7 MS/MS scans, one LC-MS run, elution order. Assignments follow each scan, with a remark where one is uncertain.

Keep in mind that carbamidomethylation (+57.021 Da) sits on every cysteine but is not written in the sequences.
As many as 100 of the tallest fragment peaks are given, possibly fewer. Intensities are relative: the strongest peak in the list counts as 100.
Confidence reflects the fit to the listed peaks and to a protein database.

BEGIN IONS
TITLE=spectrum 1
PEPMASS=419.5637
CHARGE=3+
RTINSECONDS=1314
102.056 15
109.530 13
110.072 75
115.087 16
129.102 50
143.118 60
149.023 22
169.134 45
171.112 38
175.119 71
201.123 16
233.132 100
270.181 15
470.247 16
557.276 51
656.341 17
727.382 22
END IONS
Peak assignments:
* 175.12 = y1
* 470.25 = y4
* 557.28 = y5
* 656.34 = y6
* 727.38 = y7
* 233.13 = a2
* 143.12 = internal-IG-CO
* 171.11 = internal-IG
* 270.18 = internal-GIV
* 110.07 = immonium H
Interpretation: M[+15.9949]IGIVAVSHSAR [fairly confident]

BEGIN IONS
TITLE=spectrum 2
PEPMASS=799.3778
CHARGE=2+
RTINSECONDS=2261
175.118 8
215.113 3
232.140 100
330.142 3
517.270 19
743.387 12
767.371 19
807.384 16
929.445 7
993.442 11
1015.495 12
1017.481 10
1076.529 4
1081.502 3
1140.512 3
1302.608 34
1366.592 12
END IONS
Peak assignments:
* 175.12 = y1
* 232.14 = y2
* 517.27 = y5
* 1366.59 = b12
* 215.11 = y2-NH3
* 330.14 = y3-NH3
* 1015.50 = y9-NH3
* 1017.48 = b9-CH4SO
* 1302.61 = b12-CH4SO
* 767.37 = parent-CH4SO^2
Interpretation: APM[+15.9949]SYPFRDGLDGR [tentative]

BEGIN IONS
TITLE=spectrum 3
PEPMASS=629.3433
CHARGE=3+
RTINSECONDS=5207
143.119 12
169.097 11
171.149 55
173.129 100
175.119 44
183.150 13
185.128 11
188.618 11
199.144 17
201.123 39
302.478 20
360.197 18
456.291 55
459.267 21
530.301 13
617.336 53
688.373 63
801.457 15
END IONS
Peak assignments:
* 175.12 = y1
* 360.20 = y3
* 459.27 = y4
* 530.30 = y5
* 617.34 = y6
* 688.37 = y7
* 801.46 = y8
* 199.14 = b2
* 171.15 = a2
* 169.10 = internal-AP
* 185.13 = internal-AL
Interpretation: VVFSGAAPLDGALASAVANR [fairly confident]

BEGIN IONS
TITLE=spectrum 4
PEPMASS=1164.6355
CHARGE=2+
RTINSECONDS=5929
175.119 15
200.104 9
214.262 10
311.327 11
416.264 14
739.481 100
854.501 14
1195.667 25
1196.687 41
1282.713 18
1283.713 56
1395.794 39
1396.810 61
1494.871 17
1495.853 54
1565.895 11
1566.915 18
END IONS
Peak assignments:
* 175.12 = y1
* 416.26 = y3
* 739.48 = y6
* 854.50 = y7
* 1195.67 = y11
* 1282.71 = y12
* 1395.79 = y13
* 1494.87 = y14
* 1565.90 = y15
Interpretation: VTATGTTMAVLSGGNIDPLLLQR [fairly confident]

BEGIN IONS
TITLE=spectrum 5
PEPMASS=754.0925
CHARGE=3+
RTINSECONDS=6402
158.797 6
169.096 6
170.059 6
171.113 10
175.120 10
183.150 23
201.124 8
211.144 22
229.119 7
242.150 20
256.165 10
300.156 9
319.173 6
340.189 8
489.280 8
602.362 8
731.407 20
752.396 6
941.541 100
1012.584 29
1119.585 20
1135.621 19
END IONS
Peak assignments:
* 175.12 = y1
* 319.17 = y3
* 489.28 = y5
* 602.36 = y6
* 731.41 = y7
* 941.54 = y9
* 1012.58 = y10
* 256.17 = b3
* 1135.62 = b12
* 169.10 = internal-AP
* 171.11 = internal-LG
* 183.15 = internal-PI-CO
* 211.14 = internal-PI
* 242.15 = internal-LQ
* 300.16 = internal-LGE
* 340.19 = internal-PLE
Interpretation: AALQPIAGNLGEIAPLELAVGSR [fairly confident]

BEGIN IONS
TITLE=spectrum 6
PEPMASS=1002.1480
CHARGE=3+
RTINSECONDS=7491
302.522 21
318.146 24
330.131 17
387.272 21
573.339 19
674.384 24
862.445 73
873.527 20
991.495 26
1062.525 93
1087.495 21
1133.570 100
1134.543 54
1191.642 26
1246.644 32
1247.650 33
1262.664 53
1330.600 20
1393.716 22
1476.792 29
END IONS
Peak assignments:
* 387.27 = y3
* 573.34 = y5
* 674.38 = y6
* 862.45 = y8
* 991.50 = y9
* 1062.53 = y10
* 1133.57 = y11
* 1246.64 = y12
* 1087.50 = b10
* 1330.60 = b12
* 330.13 = internal-VDD
* 1247.65 = y12 M+1
Interpretation: FIM[+15.9949]HGDGELAGWVDDVIAAEGMTADIVR [fairly confident]

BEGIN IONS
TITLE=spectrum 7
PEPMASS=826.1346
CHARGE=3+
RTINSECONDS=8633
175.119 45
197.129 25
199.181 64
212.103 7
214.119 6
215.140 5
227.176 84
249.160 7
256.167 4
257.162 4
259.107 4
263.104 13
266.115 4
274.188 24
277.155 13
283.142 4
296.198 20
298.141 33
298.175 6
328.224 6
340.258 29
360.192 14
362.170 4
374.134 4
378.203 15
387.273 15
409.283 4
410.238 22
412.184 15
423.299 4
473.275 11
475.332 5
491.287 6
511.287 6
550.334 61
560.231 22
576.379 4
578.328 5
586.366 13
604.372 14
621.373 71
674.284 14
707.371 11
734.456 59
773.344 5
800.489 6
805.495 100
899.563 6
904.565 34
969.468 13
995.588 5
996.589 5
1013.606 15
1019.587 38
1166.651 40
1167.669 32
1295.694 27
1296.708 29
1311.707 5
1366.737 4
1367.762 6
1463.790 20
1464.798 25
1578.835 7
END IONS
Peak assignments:
* 175.12 = y1
* 274.19 = y2
* 387.27 = y3
* 550.33 = y4
* 621.37 = y5
* 734.46 = y6
* 805.50 = y7
* 904.57 = y8
* 1019.59 = y9
* 1166.65 = y10
* 1295.69 = y11
* 1366.74 = y12
* 1463.79 = y13
* 227.18 = b2
* 340.26 = b3
* 604.37 = b5
* 800.49 = b7
* 899.56 = b8
* 1013.61 = b9
* 257.16 = y2-NH3
* 586.37 = b5-H2O
* 995.59 = b9-H2O
* 996.59 = b9-NH3
* 199.18 = a2
* 576.38 = a5
* 197.13 = internal-PV
* 212.10 = internal-NP
* 214.12 = internal-VN
* 249.16 = internal-LY-CO
* 256.17 = internal-AIA
* 263.10 = internal-FD
* 277.16 = internal-LY
* 283.14 = internal-NPA
* 296.20 = internal-PVV
* 298.14 = internal-PAE
* 298.18 = internal-TPV
* 360.19 = internal-LYT-H2O
* 362.17 = internal-YTP
* 378.20 = internal-LYT
* 410.24 = internal-PVVN
* 412.18 = internal-NPAE
* 491.29 = internal-LLYT
* 560.23 = internal-PAEFD
* 578.33 = internal-PVVNPA
* 1296.71 = y11 M+1
* 1464.80 = y13 M+1
Interpretation: LLLYTPVVNPAEFDVAIAYLVR [confident]

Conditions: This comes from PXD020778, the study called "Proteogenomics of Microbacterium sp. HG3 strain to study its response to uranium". Organism of origin: Microbacterium sp. Protein cleavage by trypsin. MS used: Q Exactive HF.